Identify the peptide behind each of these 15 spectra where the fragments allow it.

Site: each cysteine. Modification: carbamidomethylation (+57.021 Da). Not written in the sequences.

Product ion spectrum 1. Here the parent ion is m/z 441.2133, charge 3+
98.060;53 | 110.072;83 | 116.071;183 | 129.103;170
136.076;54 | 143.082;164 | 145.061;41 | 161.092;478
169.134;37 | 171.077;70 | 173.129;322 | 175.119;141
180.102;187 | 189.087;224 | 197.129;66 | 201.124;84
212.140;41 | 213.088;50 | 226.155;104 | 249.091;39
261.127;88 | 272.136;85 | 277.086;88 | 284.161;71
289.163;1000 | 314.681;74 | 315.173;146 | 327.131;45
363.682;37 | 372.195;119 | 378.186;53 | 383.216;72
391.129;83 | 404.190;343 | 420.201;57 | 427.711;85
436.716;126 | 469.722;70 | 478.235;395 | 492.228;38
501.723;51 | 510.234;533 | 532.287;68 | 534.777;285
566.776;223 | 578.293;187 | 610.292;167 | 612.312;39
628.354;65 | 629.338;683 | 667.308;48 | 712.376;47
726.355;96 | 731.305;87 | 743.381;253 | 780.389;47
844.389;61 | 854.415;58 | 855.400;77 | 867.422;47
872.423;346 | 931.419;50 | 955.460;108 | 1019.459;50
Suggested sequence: TSLM[Oxidation]ENPKN[Deamidated]NR with an M+1 precursor, 98%
Modified residues: oxidation on M4 and deamidation on N9; Monoisotopic mass: 1319.6140 Da; Explained intensity: 79%; Measured neutral mass: 1320.618 Da (M+1 peak)
Assignments: 161.092 a2; 171.077 b2-H2O; 173.129 int SL-CO; 175.119 y1; 189.087 b2; 201.124 int SL; 226.155 int PK; 249.091 int M[Oxidation]E-CO; 261.127 int LM[Oxidation]; 272.136 y2-NH3; 277.086 int M[Oxidation]E; 284.161 b3-H2O; 289.163 y2; 315.173 y5^2; 363.682 y6-NH3^2; 372.195 y6^2; 378.186 y9^3; 391.129 int M[Oxidation]EN; 404.190 y3; 427.711 y7-H2O^2; 436.716 y7^2; 478.235 y8-CH4SO^2; 501.723 y8-NH3^2; 510.234 y8^2; 532.287 y4; 534.777 y9-CH4SO^2; 566.776 y9^2; 578.293 y10-CH4SO^2; 610.292 y10^2; 612.312 y5-NH3; 629.338 y5; 726.355 y6-NH3; 743.381 y6; 854.415 y7-H2O; 855.400 y7-NH3; 872.423 y7; 955.460 y8-CH4SO; 1019.459 y8

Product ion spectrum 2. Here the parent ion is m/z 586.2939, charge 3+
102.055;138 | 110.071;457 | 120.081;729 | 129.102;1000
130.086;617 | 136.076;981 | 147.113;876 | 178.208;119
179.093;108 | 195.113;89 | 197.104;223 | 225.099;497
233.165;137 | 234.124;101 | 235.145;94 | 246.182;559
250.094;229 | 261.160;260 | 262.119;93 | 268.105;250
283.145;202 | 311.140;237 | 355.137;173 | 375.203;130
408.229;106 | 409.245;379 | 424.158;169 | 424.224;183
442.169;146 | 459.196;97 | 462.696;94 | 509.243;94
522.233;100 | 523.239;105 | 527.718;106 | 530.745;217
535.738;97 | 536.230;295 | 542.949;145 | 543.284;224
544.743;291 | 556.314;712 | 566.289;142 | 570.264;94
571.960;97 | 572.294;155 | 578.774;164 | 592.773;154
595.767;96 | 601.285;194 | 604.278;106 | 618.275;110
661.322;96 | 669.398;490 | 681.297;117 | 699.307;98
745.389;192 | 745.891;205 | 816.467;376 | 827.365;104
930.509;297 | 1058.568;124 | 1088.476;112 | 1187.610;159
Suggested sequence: [Acetyl]-SHSSKEQNFIFYVK with an M+1 precursor, 90%; else [Acetyl]-SHSSKEQ[Deamidated]NFIFYVK, 5%
Modified residues: acetylation on the N-terminus; Monoisotopic mass: 1754.8628 Da; Explained intensity: 70%; Measured neutral mass: 1755.860 Da (M+1 peak)
Assignments (top candidate): 102.055 a1; 110.071 imm. H; 120.081 imm. F; 129.102 y1-H2O; 130.086 y1-NH3; 136.076 imm. Y; 147.113 y1; 197.104 int HS-CO; 225.099 int HS; 233.165 int FI-CO; 234.124 int NF-CO; 246.182 y2; 261.160 int FI; 262.119 int NF; 283.145 int FY-CO; 311.140 int FY; 375.203 int NFI; 408.229 int FIF; 409.245 y3; 424.224 int IFY; 542.949 y13^3; 543.284 y13^3 M+1; 556.314 y4; 669.398 y5; 745.389 y12^2; 745.891 y12^2 M+1; 816.467 y6; 930.509 y7; 1058.568 y8; 1187.610 y9

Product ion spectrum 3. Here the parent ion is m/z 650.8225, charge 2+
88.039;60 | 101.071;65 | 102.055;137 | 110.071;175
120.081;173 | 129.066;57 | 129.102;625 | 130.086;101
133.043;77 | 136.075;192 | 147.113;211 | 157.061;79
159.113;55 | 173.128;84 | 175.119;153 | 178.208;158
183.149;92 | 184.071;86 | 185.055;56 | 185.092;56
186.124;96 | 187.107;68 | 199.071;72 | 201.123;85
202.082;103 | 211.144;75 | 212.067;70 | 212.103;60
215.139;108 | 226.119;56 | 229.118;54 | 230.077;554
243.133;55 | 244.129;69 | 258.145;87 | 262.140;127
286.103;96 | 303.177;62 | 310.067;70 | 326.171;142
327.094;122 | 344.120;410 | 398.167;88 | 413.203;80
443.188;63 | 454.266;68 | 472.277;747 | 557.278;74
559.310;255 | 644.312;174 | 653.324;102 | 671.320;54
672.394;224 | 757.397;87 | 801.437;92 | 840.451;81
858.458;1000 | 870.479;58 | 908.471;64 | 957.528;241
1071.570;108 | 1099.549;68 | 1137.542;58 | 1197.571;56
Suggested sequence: N[Deamidated]NNVGELSPLDK, 65%; else NN[Deamidated]NVGELSPLDK, 35%
Measured neutral mass: 1299.630 Da
Assignments (top candidate): 88.039 a1; 102.055 imm. E; 129.102 y1-H2O; 130.086 y1-NH3; 147.113 y1; 173.128 int LS-CO; 183.149 int PL-CO; 185.092 int SP; 201.123 int LS; 202.082 a2; 211.144 int PL; 212.067 b2-H2O; 215.139 int EL-CO; 229.118 int LD; 230.077 b2; 243.133 int EL; 244.129 y2-H2O; 262.140 y2; 326.171 int PLD; 327.094 b3-NH3; 344.120 b3; 413.203 int SPLD; 443.188 b4; 454.266 y4-H2O; 472.277 y4; 559.310 y5; 672.394 y6; 801.437 y7; 840.451 y8-H2O; 858.458 y8; 957.528 y9; 1071.570 y10

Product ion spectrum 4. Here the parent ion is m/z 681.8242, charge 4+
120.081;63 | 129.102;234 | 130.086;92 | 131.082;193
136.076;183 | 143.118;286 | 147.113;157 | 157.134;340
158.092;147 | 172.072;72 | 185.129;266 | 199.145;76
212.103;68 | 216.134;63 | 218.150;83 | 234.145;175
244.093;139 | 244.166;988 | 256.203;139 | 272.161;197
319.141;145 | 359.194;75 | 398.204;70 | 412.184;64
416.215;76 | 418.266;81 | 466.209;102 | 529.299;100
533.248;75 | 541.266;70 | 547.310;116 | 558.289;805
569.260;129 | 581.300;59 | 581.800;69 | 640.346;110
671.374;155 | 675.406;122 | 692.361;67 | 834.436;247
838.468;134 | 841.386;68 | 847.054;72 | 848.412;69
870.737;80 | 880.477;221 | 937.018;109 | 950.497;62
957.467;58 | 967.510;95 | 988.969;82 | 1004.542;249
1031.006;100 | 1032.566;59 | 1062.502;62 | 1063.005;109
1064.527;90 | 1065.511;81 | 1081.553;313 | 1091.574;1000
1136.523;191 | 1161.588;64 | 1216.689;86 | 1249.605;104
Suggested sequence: unknown
Measured neutral mass: 2723.268 Da

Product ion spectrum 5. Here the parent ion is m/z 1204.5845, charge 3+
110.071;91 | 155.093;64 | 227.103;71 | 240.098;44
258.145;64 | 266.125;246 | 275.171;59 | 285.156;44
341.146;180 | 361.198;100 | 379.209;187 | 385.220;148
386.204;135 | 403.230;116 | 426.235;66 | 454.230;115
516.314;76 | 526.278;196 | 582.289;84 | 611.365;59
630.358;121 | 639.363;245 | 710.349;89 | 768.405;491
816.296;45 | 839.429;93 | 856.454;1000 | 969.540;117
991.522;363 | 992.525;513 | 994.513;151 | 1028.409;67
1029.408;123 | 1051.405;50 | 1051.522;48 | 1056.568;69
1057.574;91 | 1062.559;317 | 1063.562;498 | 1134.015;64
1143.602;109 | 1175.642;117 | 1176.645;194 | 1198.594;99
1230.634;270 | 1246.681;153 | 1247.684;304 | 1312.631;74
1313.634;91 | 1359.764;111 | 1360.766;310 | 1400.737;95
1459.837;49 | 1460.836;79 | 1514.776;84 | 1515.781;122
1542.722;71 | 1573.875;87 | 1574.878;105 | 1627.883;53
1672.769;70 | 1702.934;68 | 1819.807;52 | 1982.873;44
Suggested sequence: unknown
Measured neutral mass: 3610.732 Da

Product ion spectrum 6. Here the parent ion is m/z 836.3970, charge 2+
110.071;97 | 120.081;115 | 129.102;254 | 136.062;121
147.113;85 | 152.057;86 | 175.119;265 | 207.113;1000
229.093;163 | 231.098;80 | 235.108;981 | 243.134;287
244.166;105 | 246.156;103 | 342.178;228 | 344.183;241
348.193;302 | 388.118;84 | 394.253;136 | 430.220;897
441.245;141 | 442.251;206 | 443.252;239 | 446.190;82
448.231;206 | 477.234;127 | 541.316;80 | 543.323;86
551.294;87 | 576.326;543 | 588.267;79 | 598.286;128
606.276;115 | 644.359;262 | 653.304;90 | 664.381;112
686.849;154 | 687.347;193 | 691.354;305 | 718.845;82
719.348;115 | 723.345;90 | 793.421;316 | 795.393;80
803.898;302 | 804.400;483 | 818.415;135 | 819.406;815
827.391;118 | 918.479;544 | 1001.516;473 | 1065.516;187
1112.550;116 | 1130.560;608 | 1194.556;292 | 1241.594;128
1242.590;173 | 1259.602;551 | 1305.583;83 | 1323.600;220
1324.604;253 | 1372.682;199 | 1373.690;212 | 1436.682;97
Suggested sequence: SFLEEM[Oxidation]VQDKW[Oxidation]AR with an M+1 precursor, 99%
Modified residues: oxidation on M6 and oxidation on W11; Monoisotopic mass: 1669.7770 Da; Explained intensity: 73%; Measured neutral mass: 1670.779 Da (M+1 peak)
Assignments: 120.081 imm. F; 175.119 y1; 207.113 a2; 235.108 b2; 243.134 int LE; 246.156 y2; 348.193 b3; 430.220 y3-H2O; 448.231 y3; 477.234 b4; 576.326 y4; 588.267 b5-H2O; 606.276 b5; 653.304 y10-H2O^2; 686.849 y11-CH4SO^2; 687.347 y11-CH4SO^2 M+1; 691.354 y5; 718.845 y11^2; 719.348 y11^2 M+1; 803.898 p-CH4SO^2; 804.400 p-CH4SO^2 M+1; 819.406 y6; 918.479 y7; 1001.516 y8-CH4SO; 1065.516 y8; 1130.560 y9-CH4SO; 1194.556 y9; 1259.602 y10-CH4SO; 1305.583 y10-H2O; 1323.600 y10; 1324.604 y10 M+1; 1372.682 y11-CH4SO; 1373.690 y11-CH4SO M+1; 1436.682 y11

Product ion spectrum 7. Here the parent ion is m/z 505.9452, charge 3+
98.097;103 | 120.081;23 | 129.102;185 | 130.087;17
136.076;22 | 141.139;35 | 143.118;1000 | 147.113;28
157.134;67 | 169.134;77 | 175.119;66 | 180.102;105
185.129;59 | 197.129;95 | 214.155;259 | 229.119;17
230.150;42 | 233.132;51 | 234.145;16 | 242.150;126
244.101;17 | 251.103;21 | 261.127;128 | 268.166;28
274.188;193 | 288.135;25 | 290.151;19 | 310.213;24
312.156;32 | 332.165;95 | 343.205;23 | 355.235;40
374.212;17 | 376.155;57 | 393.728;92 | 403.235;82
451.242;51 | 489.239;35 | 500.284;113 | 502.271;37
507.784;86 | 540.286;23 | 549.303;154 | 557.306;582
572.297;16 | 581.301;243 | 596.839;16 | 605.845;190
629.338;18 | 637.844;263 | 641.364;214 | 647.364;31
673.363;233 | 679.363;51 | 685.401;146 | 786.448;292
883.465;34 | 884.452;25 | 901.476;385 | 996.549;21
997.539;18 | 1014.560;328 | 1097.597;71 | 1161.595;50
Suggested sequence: not identified
Measured neutral mass: 1514.814 Da

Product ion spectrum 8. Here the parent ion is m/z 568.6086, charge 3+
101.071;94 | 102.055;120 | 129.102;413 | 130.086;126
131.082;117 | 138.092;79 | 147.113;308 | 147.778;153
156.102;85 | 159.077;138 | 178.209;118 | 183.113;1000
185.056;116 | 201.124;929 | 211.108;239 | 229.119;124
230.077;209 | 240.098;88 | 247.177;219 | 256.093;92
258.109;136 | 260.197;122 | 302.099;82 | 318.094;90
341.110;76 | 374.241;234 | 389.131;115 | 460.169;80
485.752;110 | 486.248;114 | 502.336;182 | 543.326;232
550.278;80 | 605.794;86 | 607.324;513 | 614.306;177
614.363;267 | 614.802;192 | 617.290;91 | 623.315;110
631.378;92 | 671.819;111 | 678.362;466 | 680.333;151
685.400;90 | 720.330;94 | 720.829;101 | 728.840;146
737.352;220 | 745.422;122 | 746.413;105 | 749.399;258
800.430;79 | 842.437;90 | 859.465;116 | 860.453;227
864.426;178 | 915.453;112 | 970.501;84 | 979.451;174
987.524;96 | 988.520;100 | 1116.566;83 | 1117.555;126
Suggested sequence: unassigned
Measured neutral mass: 1702.804 Da

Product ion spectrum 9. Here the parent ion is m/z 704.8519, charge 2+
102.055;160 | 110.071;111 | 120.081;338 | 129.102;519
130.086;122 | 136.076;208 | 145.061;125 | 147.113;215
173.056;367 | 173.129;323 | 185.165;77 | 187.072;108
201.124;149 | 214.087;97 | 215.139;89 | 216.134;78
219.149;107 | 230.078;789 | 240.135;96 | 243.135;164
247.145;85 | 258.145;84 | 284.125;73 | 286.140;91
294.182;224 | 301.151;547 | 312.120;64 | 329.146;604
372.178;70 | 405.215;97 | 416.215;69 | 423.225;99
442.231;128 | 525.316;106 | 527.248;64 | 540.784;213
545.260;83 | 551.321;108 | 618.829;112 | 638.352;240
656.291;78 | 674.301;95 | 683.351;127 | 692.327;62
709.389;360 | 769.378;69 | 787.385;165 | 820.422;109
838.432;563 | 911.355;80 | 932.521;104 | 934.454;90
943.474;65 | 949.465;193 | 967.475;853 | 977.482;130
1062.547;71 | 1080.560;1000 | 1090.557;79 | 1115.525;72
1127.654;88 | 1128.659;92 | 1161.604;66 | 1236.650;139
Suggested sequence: [Acetyl]-EGVLEEASKEFK with an M+1 precursor, 90%
Modified residues: acetylation on the N-terminus; Monoisotopic mass: 1406.6929 Da; Explained intensity: 53%; Measured neutral mass: 1407.689 Da (M+1 peak)
Assignments: 102.055 imm. E; 120.081 imm. F; 129.102 y1-H2O; 130.086 y1-NH3; 147.113 y1; 215.139 int LE-CO; 216.134 int SK; 240.135 int KE-H2O; 243.135 int LE; 258.145 int KE; 294.182 y2; 372.178 int LEE; 405.215 y3-H2O; 416.215 int EASK; 423.225 y3; 540.784 y9^2; 551.321 y4; 618.829 y11^2; 638.352 y5; 709.389 y6; 820.422 y7-H2O; 838.432 y7; 949.465 y8-H2O; 967.475 y8; 1062.547 y9-H2O; 1080.560 y9; 1236.650 y11

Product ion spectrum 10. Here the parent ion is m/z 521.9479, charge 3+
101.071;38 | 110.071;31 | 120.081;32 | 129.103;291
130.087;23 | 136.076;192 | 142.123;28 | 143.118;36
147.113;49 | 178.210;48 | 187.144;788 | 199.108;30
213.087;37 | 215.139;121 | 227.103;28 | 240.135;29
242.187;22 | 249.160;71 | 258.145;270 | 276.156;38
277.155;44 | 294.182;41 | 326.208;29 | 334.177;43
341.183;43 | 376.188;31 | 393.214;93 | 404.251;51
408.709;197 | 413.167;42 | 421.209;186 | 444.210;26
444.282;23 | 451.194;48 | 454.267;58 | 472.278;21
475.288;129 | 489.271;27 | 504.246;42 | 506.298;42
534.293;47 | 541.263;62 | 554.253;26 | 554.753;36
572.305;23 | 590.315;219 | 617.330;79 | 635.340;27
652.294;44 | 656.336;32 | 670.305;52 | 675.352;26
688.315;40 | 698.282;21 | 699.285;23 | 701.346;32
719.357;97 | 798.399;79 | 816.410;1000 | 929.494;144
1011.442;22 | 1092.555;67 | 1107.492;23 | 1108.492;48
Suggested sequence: TISGLYIPEN[Deamidated]AKEK, 99%
Modified residues: deamidation on N10; Monoisotopic mass: 1562.8192 Da; Precursor mass error: +1.7 ppm; Explained intensity: 82%; Measured neutral mass: 1562.822 Da
Assignments: 129.103 y1-H2O; 130.087 y1-NH3; 136.076 imm. Y; 147.113 y1; 187.144 a2; 199.108 int PE-CO; 215.139 b2; 227.103 int PE; 249.160 int LY-CO; 258.145 y2-H2O; 276.156 y2; 277.155 int LY; 334.177 int GLY; 341.183 b4-H2O; 404.251 y3; 408.709 y7^2; 413.167 int PEN[Deamidated]A; 421.209 int SGLY; 444.210 int EN[Deamidated]AK; 444.282 a5; 454.267 b5-H2O; 472.278 b5; 475.288 y4; 541.263 int PEN[Deamidated]AK; 572.305 y5-H2O; 590.315 y5; 617.330 b6-H2O; 635.340 b6; 670.305 int PEN[Deamidated]AKE; 675.352 y12^2; 701.346 y6-H2O; 719.357 y6; 798.399 y7-H2O; 816.410 y7; 929.494 y8; 1092.555 y9

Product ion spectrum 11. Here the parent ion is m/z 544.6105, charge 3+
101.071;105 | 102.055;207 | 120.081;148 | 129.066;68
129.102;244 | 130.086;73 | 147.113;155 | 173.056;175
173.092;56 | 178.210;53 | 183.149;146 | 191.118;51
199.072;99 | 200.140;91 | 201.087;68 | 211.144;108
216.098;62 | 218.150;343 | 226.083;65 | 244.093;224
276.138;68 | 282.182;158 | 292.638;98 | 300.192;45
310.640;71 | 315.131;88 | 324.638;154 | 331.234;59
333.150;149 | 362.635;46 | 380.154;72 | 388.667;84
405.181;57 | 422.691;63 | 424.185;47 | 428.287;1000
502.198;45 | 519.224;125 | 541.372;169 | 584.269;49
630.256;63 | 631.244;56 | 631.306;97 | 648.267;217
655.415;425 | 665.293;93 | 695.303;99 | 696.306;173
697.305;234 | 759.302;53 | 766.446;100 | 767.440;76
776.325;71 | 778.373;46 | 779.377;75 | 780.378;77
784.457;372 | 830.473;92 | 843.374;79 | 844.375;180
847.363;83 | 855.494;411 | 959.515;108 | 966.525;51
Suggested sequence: M[Oxidation]KENEQAENLPIAK with an M+1 precursor, 99%
Modified residues: oxidation on M1; Monoisotopic mass: 1629.8032 Da; Explained intensity: 72%; Measured neutral mass: 1630.810 Da (M+1 peak)
Assignments: 101.071 imm. Q; 102.055 imm. E; 129.102 y1-H2O; 130.086 y1-NH3; 147.113 y1; 173.092 int AE-CO; 183.149 int LP-CO; 200.140 y2-H2O; 201.087 int AE; 211.144 int LP; 216.098 int EN-CO; 218.150 y2; 226.083 int EN-H2O; 244.093 int EN; 276.138 b2; 282.182 int PIA; 315.131 int AEN; 324.638 b5^2; 331.234 y3; 380.154 b6-NH3^2; 388.667 b6^2; 405.181 b3; 424.185 b7^2; 428.287 y4; 502.198 b4-NH3; 519.224 b4; 541.372 y5; 584.269 b5-CH4SO; 630.256 b5-H2O; 631.244 b5-NH3; 648.267 b5; 655.415 y6; 759.302 b6-NH3; 766.446 y7-H2O; 767.440 y7-H2O M+1; 776.325 b6; 784.457 y7; 847.363 b7; 855.494 y8; 966.525 y9-NH3

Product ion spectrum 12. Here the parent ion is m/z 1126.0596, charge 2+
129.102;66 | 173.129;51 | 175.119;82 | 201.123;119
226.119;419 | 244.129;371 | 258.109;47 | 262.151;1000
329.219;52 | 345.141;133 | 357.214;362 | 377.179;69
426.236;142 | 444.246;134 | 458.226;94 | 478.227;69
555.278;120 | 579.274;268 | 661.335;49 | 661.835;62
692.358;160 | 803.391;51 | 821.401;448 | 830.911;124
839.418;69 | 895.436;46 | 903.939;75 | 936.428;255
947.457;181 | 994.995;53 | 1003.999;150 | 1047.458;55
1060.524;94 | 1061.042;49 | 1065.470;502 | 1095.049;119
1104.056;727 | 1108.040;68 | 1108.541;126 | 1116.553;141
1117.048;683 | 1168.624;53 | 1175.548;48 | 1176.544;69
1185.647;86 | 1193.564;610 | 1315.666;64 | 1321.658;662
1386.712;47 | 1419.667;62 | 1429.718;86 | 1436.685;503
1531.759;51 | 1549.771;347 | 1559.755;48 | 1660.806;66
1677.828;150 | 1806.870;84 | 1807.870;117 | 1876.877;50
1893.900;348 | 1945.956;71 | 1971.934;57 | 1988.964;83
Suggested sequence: [Acetyl]-SIISEQLDKKEDEITTDSR with an M+2 precursor, 99%
Modified residues: acetylation on the N-terminus; Monoisotopic mass: 2248.1071 Da; Explained intensity: 77%; Measured neutral mass: 2250.105 Da (M+2 peak)
Assignments: 173.129 int IS-CO; 175.119 y1; 201.123 int IS; 244.129 int DK; 258.109 int EQ; 262.151 y2; 345.141 int SEQ; 357.214 int LDK; 377.179 y3; 458.226 int ISEQ; 478.227 y4; 579.274 y5; 661.335 y11^2; 661.835 y11^2 M+1; 692.358 y6; 803.391 y7-H2O; 821.401 y7; 830.911 y14-NH3^2; 839.418 y14^2; 903.939 y15^2; 936.428 y8; 947.457 y16^2; 994.995 y17-H2O^2; 1003.999 y17^2; 1047.458 y9-H2O; 1065.470 y9; 1116.553 p-NH3^2; 1117.048 p-NH3^2 M+1; 1175.548 y10-H2O; 1176.544 y10-NH3; 1193.564 y10; 1321.658 y11; 1419.667 y12-NH3; 1436.685 y12; 1531.759 y13-H2O; 1549.771 y13; 1660.806 y14-NH3; 1677.828 y14; 1806.870 y15; 1807.870 y15 M+1; 1876.877 y16-NH3; 1893.900 y16; 1988.964 y17-H2O

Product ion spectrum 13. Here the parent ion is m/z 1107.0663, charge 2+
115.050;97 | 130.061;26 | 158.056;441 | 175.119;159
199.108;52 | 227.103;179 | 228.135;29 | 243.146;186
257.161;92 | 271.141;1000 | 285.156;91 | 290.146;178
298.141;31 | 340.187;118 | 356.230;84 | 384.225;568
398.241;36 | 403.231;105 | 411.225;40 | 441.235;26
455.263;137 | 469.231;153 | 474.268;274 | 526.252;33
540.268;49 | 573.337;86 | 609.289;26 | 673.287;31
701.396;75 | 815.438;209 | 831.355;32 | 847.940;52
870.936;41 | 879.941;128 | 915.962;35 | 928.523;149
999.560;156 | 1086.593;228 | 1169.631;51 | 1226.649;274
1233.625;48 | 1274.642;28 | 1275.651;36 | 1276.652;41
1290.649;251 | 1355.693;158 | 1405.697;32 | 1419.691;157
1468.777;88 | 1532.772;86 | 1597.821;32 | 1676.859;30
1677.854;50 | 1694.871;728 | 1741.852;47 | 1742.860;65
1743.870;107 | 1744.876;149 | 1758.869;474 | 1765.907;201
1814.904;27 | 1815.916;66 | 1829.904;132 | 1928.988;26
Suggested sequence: [Acetyl]-N[Deamidated]IIAPELEGM[Oxidation]SALNQVAIDR, 90%
Modified residues: acetylation on the N-terminus, deamidation on N1 and oxidation on M10; Monoisotopic mass: 2212.1045 Da; Precursor mass error: +6.1 ppm; Explained intensity: 65%; Measured neutral mass: 2212.118 Da
Assignments: 175.119 y1; 199.108 int PE-CO; 227.103 int PE; 228.135 int LN; 290.146 y2; 298.141 int APE; 340.187 int PEL; 403.231 y3; 411.225 int IAPE; 455.263 int LNQV; 469.231 int PELE; 474.268 y4; 526.252 int PELEG; 573.337 y5; 673.287 int PELEGM[Oxidation]; 701.396 y6; 815.438 y7; 847.940 y16-CH4SO^2; 870.936 y16-H2O^2; 879.941 y16^2; 928.523 y8; 999.560 y9; 1086.593 y10; 1169.631 y11-CH4SO; 1226.649 y12-CH4SO; 1233.625 y11; 1290.649 y12; 1355.693 y13-CH4SO; 1419.691 y13; 1468.777 y14-CH4SO; 1532.772 y14; 1597.821 y15-CH4SO; 1694.871 y16-CH4SO; 1741.852 y16-NH3; 1742.860 y16-NH3 M+1; 1743.870 y16-NH3 M+2; 1744.876 y16-NH3 M+3; 1758.869 y16; 1765.907 y17-CH4SO; 1829.904 y17

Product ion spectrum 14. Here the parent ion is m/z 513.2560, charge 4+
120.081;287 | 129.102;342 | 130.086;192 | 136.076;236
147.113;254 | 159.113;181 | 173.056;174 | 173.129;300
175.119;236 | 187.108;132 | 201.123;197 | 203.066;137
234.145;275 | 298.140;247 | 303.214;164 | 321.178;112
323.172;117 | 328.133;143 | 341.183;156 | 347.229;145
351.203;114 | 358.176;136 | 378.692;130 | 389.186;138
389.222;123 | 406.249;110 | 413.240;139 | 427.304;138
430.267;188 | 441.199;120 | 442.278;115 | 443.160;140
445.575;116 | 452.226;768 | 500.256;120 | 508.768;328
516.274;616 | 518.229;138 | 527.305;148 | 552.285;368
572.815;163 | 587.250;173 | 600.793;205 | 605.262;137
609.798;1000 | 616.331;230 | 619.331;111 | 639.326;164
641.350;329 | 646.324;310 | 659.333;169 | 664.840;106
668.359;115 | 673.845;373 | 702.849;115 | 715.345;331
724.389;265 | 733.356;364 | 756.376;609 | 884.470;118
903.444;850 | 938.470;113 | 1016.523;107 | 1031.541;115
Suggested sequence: M[Oxidation]LQESVDSLFDNSHKRK, 99%
Modified residues: oxidation on M1; Monoisotopic mass: 2048.9949 Da; Precursor mass error: -0.0 ppm; Explained intensity: 24%; Measured neutral mass: 2048.995 Da
Assignments: 120.081 imm. F; 129.102 y1-H2O; 130.086 y1-NH3; 147.113 y1; 303.214 y2; 389.186 b3; 516.274 y8^2; 518.229 b4; 572.815 y9^2; 587.250 b5-H2O; 605.262 b5; 616.331 y10^2; 664.840 y11-H2O^2; 673.845 y11^2; 884.470 y7; 1031.541 y8

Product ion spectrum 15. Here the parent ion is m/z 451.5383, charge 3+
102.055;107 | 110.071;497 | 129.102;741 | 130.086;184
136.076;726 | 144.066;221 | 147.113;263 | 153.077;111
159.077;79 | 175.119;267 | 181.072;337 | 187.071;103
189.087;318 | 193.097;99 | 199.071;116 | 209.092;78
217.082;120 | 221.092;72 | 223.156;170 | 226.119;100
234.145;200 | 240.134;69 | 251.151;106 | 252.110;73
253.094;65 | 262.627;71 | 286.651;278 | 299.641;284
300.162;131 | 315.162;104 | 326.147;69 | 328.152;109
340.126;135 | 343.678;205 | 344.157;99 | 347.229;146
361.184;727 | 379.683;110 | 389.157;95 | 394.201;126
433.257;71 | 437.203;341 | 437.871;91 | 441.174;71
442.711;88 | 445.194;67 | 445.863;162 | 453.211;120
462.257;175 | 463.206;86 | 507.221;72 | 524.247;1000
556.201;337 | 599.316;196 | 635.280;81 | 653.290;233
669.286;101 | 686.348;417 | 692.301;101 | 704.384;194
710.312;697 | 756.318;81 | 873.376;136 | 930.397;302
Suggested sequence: [Acetyl]-HNKGYGEYGER with an M+1 precursor, 90%; else [Acetyl]-HN[Deamidated]KGYGEYGER, 5%
Modified residues: acetylation on the N-terminus; Monoisotopic mass: 1350.5953 Da; Explained intensity: 43%; Measured neutral mass: 1351.593 Da (M+1 peak)
Assignments (top candidate): 102.055 imm. E; 110.071 imm. H; 136.076 imm. Y; 159.077 int GE-CO; 175.119 y1; 187.071 int GE; 193.097 int GY-CO; 221.092 int GY; 262.627 y4^2; 300.162 int NKG; 344.157 y3-NH3; 361.184 y3; 507.221 y4-NH3; 524.247 y4; 635.280 y5-H2O; 653.290 y5; 692.301 y6-H2O; 710.312 y6; 873.376 y7; 930.397 y8

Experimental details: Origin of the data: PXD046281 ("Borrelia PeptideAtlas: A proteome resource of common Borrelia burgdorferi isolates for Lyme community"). The origin of the sample is Borreliella burgdorferi. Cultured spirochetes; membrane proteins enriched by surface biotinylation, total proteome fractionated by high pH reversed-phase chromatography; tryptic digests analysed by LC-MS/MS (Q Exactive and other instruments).